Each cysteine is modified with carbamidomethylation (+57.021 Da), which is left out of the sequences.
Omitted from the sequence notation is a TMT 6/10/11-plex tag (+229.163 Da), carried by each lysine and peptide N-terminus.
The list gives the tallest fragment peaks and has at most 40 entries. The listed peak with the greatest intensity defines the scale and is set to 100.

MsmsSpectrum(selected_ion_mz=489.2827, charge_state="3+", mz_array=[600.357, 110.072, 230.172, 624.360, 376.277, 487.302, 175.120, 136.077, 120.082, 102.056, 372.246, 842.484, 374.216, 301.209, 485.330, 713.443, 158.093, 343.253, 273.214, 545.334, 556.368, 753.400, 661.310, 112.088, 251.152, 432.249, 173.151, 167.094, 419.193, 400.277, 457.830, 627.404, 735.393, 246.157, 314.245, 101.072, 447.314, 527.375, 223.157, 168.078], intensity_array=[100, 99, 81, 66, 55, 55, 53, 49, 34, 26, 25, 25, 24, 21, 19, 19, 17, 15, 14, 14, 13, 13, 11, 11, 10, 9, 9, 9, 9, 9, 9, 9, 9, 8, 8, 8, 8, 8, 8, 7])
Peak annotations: 101.072 [Q immonium]; 102.056 [E immonium]; 110.072 [H immonium]; 112.088 [R-NH3 immonium]; 158.093 [y1-NH3]; 175.120 [y1]; 223.157 [int(HL-CO)]; 230.172 [tag ion]; 246.157 [y2]; 251.152 [int(HL)]; 273.214 [a1]; 301.209 [b1]; 372.246 [b2]; 374.216 [y3]; 485.330 [b3]; 487.302 [y4]; 600.357 [b4]; 624.360 [y5]; 713.443 [b5]; 735.393 [y6-H2O]; 753.400 [y6]; 842.484 [b6]
Proposed peptide: AALDLEHLQAR
ID confidence: secure, 99%
Mods: only the fixed ones; Molecular formula: C61[13C]4H109N18[15N]O19; Theoretical neutral mass: 1464.8252 Da; Share of listed intensity explained: 71%; Bond coverage: 10 of 10; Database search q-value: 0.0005; From protein: MarR family transcriptional regulator (H16_B0493, Q0K3Y4); Protein's organism: Cupriavidus necator; Precursor neutral mass: 1464.826 Da; Order taken from the database: none

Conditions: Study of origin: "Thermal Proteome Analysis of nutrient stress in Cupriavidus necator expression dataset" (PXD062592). Sample source (organism): Cupriavidus necator H16. Recorded for this sample: strain: H16; material: cells. Peptides were generated by digestion with trypsin. Instrument of acquisition: Q Exactive. The software merged each recognised isotope cluster into one peak at charge 1.